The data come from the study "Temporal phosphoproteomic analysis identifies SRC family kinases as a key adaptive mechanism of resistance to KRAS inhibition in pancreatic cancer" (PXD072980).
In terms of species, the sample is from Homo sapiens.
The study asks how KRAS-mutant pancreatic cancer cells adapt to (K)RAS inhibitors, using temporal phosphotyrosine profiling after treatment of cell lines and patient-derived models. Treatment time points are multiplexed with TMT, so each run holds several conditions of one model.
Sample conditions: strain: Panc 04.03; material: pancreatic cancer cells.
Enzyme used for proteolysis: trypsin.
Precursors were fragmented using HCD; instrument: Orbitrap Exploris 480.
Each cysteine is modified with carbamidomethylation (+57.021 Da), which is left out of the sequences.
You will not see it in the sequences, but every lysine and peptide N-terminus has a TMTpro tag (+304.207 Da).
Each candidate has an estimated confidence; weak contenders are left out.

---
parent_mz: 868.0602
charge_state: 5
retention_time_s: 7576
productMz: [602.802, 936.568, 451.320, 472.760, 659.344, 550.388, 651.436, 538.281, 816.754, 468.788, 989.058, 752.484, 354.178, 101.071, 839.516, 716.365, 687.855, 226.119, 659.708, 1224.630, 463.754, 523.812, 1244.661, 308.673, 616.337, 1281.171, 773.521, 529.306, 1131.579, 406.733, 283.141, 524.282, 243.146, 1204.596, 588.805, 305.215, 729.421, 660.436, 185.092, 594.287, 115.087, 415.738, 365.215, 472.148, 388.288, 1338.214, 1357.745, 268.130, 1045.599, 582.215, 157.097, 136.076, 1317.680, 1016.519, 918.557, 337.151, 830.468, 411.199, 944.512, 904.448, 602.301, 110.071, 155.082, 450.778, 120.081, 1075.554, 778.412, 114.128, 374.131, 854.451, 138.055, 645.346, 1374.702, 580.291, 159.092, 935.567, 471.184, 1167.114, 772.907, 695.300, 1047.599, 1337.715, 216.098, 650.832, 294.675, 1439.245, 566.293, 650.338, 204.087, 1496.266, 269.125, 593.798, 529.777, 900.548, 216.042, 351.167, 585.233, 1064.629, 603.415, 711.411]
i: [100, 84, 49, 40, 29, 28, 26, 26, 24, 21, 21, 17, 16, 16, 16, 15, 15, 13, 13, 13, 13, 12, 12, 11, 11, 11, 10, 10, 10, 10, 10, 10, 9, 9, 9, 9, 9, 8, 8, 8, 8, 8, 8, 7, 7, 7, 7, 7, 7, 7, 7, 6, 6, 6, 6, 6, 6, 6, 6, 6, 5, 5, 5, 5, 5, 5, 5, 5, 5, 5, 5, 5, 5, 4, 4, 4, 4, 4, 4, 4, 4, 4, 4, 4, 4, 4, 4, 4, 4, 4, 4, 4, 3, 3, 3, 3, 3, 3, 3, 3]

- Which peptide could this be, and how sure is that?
  SHSITNMEIGGLKIY[Phospho]DILSDNGPQQPSTTVK
Probability: 99%
Runners-up: nothing close

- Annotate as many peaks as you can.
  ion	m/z
Imm-Q	101.071
Imm-H	110.071
Imm-Y	136.076
internal GP	155.082
internal PS-28	157.097
internal PS	185.092
Imm-Y(ph)	216.042
internal TN	216.098
internal PQ	226.119
internal NGP	269.125
internal GPQ	283.141
whole tag	305.215
b3^2+	308.673
internal PQQ	354.178
b4^2+	365.215
internal SDNG	374.131
b5-18^2+	406.733
internal GPQQ	411.199
b5^2+	415.738
y1	451.320
b6-18^2+	463.754
y6^2+	468.788
internal IY[Phospho]D	472.148
b6^2+	472.760
y7-18^2+	523.812
b2	529.306
b7^2+	538.281
y2	550.388
internal IY[Phospho]DI	585.233
b8-18^2+	593.798
b8-17^2+	594.287
b8^2+	602.802
internal GLK	603.415
b3	616.337
b9-18^2+	650.338
b9-17^2+	650.832
y3	651.436
b9^2+	659.344
b13^3+	659.708
internal GGLK	660.436
b10^2+	687.855
b4-18	711.411
b11^2+	716.365
b4	729.421
y4	752.484
b12^2+	772.907
b15^3+	778.412
b16^3+	816.754
b5	830.468
y5	839.516
b17^3+	854.451
internal KIY[Phospho]D	904.448
y6-18	918.557
y6	936.568
b6	944.512
b13^2+	989.058
b22^3+	1016.519
b14^2+	1045.599
y7-17	1047.599
y7	1064.629
b7	1075.554
b15^2+	1167.114
b8	1204.596
b16^2+	1224.630
b17^2+	1281.171
b9	1317.680
b18^2+	1337.715
b18^2+ isotope	1338.214
b10	1374.702

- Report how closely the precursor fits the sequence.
  The error is +0.1 ppm relative to the theoretical m/z of 868.0601.

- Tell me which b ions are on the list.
  b2, b3, b4, b5, b6, b7, b8, b9, b10, b11, b12, b13, b14, b15, b16, b17, b18 and b22.

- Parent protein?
  Erbin (ERBIN, Q96RT1), residues 870 to 900.

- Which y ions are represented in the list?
  y1, y2, y3, y4, y5, y6 and y7.